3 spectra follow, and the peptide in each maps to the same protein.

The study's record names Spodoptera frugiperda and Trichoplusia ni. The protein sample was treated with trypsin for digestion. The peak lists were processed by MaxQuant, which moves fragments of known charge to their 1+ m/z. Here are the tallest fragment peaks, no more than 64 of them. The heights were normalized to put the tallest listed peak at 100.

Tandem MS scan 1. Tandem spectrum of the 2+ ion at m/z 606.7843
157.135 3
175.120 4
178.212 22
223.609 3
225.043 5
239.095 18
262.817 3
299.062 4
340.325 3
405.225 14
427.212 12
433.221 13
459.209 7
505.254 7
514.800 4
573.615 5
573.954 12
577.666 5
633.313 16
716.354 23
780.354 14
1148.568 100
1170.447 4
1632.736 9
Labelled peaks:
175.120 → y1
405.225 → a4
427.212 → y7-CH4SO++
433.221 → b4
459.209 → y7++
505.254 → y4
633.313 → y5
716.354 → y6-CH4SO
780.354 → y6
Top candidate: [-17.0265]-QLAHM[+15.9949]QGLC[+57.0215]R
Confidence: confident

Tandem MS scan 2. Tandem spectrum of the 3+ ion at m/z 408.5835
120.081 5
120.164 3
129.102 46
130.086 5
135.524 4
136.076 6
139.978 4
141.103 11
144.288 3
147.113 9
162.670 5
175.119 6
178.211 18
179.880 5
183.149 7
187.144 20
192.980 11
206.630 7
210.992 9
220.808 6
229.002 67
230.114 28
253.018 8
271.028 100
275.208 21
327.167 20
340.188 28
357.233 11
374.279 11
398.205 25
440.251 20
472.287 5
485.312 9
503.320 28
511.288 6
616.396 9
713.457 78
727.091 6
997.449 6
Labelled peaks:
129.102 → y1-H2O
130.086 → y1-NH3
141.103 → a2
147.113 → y1
275.208 → y2
327.167 → internal-PTQ
340.188 → internal-PLE
357.233 → y6++
374.279 → y3
398.205 → b4
440.251 → internal-PTQI
485.312 → y4-H2O
503.320 → y4
511.288 → b5
713.457 → y6
Top candidate: APTQIPLEVKK
Confidence: confident

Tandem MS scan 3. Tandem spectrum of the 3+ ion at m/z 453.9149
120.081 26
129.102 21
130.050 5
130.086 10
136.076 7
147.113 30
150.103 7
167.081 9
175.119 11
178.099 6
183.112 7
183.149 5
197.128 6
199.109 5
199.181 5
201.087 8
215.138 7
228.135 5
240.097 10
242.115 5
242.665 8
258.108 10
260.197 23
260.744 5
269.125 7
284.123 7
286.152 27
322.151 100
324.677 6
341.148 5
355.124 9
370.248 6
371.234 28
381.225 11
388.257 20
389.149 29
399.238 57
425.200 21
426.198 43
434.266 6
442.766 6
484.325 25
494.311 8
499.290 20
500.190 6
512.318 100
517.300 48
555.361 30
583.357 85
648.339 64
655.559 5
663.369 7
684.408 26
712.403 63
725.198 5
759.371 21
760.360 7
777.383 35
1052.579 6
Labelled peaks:
129.102 → y1-H2O
130.086 → y1-NH3
147.113 → y1
201.087 → internal-AE
240.097 → internal-EQ-H2O
258.108 → internal-EQ
260.197 → y2
269.125 → b2-NH3
286.152 → b2
324.677 → y5++
370.248 → y3-H2O
381.225 → b3-H2O
388.257 → y3
389.149 → internal-MEQ
399.238 → b3
484.325 → a4
494.311 → b4-H2O
499.290 → y4-H2O
512.318 → b4
517.300 → y4
555.361 → a5
583.357 → b5
648.339 → y5
684.408 → a6
712.403 → b6
759.371 → y6-H2O
760.360 → y6-NH3
777.383 → y6
Top candidate: ERLLAEMEQIK
Confidence: confident

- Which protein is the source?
  Gamma-taxilin (LOC113499300, A0A7E5W4D6, Trichoplusia ni).

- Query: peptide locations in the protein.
  APTQIPLEVKK (32-42), ERLLAEMEQIK (237-247), QLAHMQGLCR (347-356).

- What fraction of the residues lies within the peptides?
  5% coverage, from 32 of 670 residues.